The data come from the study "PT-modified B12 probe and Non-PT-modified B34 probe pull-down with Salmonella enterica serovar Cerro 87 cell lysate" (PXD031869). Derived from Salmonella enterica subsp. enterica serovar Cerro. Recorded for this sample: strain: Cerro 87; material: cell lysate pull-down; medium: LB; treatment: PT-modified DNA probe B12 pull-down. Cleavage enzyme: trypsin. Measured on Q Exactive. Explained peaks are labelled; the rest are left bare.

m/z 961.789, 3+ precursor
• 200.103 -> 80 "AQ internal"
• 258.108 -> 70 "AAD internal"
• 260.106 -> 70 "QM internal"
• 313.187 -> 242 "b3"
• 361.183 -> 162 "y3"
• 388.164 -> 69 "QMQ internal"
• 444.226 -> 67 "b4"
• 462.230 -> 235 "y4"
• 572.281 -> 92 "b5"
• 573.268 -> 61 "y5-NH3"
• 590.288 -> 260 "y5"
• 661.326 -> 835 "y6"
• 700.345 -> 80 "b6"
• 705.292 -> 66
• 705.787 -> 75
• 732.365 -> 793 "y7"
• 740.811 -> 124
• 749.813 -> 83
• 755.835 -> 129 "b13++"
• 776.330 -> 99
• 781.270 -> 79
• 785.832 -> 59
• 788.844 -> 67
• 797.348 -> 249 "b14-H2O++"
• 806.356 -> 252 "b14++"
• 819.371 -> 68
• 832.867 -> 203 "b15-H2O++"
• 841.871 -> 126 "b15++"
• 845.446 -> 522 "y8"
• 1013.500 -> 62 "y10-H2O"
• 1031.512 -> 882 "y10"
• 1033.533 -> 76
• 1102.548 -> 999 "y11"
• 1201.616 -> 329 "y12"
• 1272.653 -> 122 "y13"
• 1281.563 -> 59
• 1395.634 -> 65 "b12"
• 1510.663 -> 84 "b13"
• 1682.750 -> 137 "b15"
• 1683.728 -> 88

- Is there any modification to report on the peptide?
  No, none to report.

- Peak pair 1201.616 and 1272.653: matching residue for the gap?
  The gap amounts to 71.037; the matching residue is alanine (A) at residue mass 71.037.

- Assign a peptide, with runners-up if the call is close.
  LAQMQQLSHQDDDTAVAADLAAQTGER
How sure: 99%

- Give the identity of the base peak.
  What appears at m/z 1102.548 is y11, namely the last 11 residues (AADLAAQTGER), charge 1+.

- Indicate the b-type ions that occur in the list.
  b3, b4, b5, b6, b12, b13, b14 and b15.